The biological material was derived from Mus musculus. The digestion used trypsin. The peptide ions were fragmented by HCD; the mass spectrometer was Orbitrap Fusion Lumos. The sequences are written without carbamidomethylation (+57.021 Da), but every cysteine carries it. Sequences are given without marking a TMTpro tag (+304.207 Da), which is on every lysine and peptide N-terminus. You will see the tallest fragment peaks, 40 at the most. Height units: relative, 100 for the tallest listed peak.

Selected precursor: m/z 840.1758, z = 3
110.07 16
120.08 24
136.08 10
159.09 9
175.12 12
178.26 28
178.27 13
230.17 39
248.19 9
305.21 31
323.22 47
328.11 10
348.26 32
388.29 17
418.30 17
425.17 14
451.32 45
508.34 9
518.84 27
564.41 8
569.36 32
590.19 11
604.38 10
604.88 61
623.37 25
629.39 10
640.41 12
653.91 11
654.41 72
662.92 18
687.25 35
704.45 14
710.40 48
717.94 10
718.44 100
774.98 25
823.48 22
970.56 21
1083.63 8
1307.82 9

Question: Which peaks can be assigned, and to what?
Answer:
451.32  y1
623.37  y3
710.40  y4
823.48  y5
970.56  y6
1083.63  y7
518.84  b4++
569.36  b5++
604.88  b6++
1307.82  b7
654.41  b7++
718.44  b8++
774.98  b9++
120.08  immonium F
305.21  tag ion

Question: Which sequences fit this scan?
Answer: KVAETAVQLFISGDK
Match probability: 99%

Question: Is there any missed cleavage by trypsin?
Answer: No cut occurred after K1, so the count is 1.